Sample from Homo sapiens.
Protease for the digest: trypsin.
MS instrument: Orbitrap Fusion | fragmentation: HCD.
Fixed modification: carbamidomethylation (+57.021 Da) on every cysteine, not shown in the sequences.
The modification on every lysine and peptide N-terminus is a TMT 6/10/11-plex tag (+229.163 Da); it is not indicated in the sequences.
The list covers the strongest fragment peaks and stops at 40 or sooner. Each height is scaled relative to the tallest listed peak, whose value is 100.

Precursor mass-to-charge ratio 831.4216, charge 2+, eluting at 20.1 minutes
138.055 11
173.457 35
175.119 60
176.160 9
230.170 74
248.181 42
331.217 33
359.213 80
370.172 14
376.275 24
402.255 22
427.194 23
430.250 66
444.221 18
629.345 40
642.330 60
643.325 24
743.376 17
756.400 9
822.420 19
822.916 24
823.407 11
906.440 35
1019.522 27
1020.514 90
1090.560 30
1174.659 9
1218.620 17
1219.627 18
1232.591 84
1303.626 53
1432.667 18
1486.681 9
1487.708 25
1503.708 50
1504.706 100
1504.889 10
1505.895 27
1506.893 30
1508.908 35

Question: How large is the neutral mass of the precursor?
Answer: 1660.829 Da, found by subtracting 1.00728 from the m/z and multiplying the difference by 2.

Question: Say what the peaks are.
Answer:
m/z 175.119: y1
m/z 444.221: y4
m/z 756.400: y7
m/z 1020.514: y9
m/z 1232.591: y11
m/z 1303.626: y12
m/z 359.213: b1
m/z 430.250: b2
m/z 642.330: b4
m/z 743.376: b5
m/z 906.440: b6
m/z 1019.522: b7
m/z 1090.560: b8
m/z 1218.620: b9
m/z 1487.708: b12
m/z 370.172: y3-NH3
m/z 427.194: y4-NH3
m/z 331.217: a1
m/z 402.255: a2
m/z 822.420: precursor-H2O++
m/z 230.170: tag ion
m/z 822.916: precursor-H2O++ iso1
m/z 1219.627: b9 iso1

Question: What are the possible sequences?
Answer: EAPDTYLAQGPDR, very strong, 99%

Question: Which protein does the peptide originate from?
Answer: NF-kappa-B inhibitor beta (NFKBIB, Q15653), residues 156 to 168.